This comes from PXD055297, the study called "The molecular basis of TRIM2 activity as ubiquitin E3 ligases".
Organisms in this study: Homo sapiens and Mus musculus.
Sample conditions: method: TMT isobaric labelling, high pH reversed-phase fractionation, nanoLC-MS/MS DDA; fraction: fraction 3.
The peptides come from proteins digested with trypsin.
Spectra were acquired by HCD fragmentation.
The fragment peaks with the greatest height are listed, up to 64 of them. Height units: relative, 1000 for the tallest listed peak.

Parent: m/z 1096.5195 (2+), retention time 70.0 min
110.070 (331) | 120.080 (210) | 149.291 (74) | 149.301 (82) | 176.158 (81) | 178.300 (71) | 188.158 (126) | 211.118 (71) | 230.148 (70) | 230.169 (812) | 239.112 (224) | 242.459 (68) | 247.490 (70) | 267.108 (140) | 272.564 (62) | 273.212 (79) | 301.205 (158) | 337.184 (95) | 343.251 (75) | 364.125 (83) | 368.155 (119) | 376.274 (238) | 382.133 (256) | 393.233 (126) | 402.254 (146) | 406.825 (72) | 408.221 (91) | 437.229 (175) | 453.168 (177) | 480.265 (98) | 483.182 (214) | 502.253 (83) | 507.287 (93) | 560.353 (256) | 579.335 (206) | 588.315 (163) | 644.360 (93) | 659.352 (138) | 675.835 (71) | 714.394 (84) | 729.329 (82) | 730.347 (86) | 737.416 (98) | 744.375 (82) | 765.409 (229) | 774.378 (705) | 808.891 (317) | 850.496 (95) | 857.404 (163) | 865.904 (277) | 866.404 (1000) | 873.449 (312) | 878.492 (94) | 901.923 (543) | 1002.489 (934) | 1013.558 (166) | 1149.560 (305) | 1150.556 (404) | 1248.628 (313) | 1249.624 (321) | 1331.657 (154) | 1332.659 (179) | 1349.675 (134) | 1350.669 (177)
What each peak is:
  1002.49 b8
  230.17 tag ion
  774.38 b6
  1150.56 b9 13C
  110.07 imm H
  1249.62 b10 13C
  1248.63 b10
  873.45 b7
  1149.56 b9
  865.90 b14++
  382.13 internal HED
  483.18 internal THED
  120.08 imm F
  1332.66 b11-H2O 13C
  453.17 internal HEDA
  1350.67 b11 13C
  588.32 b4
  301.21 b1
  1331.66 b11-H2O
  402.25 b2
  659.35 b5
  1349.68 b11
  368.16 internal THE
  364.13 internal HED-H2O
  273.21 a1
Peptide matches:
  (tmt)-ATGEADVEFVTHEDAVAAM (0.99)
Modifications: a TMT 6/10/11-plex tag on the N-terminus; Molecular formula: C91[13C]4H147N22[15N]O34S; Theoretical neutral mass: 2191.0306 Da; Precursor error: -2.8 ppm; Explained intensity: 54%; Precursor neutral mass: 2191.024 Da; Specificity: one end was not made by the enzyme